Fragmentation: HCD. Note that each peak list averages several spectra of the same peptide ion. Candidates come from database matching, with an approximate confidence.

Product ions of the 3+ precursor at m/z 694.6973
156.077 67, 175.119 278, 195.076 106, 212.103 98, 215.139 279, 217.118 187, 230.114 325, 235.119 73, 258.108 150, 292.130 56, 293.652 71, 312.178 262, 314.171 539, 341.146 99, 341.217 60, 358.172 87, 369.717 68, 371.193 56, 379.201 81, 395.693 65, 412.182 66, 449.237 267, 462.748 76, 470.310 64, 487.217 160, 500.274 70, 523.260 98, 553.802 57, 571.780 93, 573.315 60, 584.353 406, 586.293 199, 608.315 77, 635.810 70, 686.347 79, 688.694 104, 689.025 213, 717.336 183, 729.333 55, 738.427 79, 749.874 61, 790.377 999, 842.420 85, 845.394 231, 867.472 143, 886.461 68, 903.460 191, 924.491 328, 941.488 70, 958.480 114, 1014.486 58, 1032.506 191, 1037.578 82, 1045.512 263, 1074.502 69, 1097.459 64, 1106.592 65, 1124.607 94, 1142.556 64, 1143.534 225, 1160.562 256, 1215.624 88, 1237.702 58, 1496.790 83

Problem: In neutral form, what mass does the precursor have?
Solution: Subtract 1.00728 from the m/z and multiply the result by 3: 2081.070 Da.

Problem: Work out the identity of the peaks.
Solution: y1 = 175.119; internal NP = 212.103; internal IT = 215.139; y4²⁺ = 293.652; y2 = 312.178; internal PGEG = 341.146; b7²⁺ = 369.717; internal HHH = 412.182; y3 = 449.237; b9²⁺ = 462.748; b4 = 470.310; y8²⁺ = 523.260; b11-H2O²⁺ = 553.802; b5 = 584.353; y4 = 586.293; y10²⁺ = 608.315; precursor-H2O³⁺ = 688.694; precursor-NH3³⁺ = 689.025; y5 = 717.336; b7 = 738.427; y13²⁺ = 749.874; y6 = 845.394; b8 = 867.472; b9 = 924.491; y7 = 958.480; b10 = 1037.578; y8 = 1045.512; b11-H2O = 1106.592; b11 = 1124.607; y10 = 1215.624; b12 = 1237.702; b14 = 1496.790

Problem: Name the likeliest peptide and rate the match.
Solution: RITVNPGEGLSLQMHHHR
Confidence: high

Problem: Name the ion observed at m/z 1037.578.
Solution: The peak at m/z 1037.578 belongs to b10, i.e. the first 10 residues (RITVNPGEGL), charge 1+.

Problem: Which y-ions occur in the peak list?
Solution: y1, y2, y3, y4, y5, y6, y7, y8, y10 and y13.